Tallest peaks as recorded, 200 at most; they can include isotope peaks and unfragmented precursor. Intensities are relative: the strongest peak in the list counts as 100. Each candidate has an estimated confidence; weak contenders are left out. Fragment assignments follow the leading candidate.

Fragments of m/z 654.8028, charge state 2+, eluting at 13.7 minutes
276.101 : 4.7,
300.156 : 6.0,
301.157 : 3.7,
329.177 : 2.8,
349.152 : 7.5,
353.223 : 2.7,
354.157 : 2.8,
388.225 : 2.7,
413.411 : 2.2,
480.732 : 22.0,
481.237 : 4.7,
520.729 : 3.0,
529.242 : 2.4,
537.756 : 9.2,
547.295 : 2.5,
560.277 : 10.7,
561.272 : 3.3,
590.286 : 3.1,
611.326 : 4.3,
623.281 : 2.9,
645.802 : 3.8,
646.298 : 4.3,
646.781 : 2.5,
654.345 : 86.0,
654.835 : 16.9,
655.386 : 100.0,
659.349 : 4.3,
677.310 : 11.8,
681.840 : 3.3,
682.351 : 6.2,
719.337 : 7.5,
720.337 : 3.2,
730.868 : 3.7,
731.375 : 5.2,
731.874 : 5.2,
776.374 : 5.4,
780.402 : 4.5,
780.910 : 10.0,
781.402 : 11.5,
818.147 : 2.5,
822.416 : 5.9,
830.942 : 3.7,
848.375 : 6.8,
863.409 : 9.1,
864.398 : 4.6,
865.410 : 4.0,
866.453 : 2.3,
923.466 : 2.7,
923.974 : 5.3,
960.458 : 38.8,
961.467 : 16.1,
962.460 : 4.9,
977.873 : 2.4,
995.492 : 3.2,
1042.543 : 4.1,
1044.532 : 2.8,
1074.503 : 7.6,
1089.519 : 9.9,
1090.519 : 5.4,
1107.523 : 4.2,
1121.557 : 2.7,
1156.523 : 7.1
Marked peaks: 677.310 y6 | 776.374 y7 +V | 863.409 y8 +S | 960.458 y9 +P | 480.732 y9++ | 1074.503 y10 +N | 537.756 y10++ | 349.152 b3 +YAN | 529.242 y10-NH3++ | 645.802 precursor-H2O++ | 646.298 precursor-NH3++ | 481.237 y9++ 13C | 961.467 y9 13C
Top candidate: YANPSVC[Carbamidomethyl]EAAAR (confidence 99%)
Calculated monoisotopic mass: 1307.5928 Da
Source protein: Lipoprotein (MXAN_3690, Q1D646)
Taxon: Myxococcus xanthus
Measured neutral mass: 1307.591 Da
Order not shown by the fragments: Y1-A2, C7-R12

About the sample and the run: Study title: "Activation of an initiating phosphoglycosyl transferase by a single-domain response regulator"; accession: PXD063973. The material is from Myxococcus xanthus DK 1622. Digestion: trypsin. Peptides were fragmented with HCD and the spectra were recorded on Orbitrap Exploris 480.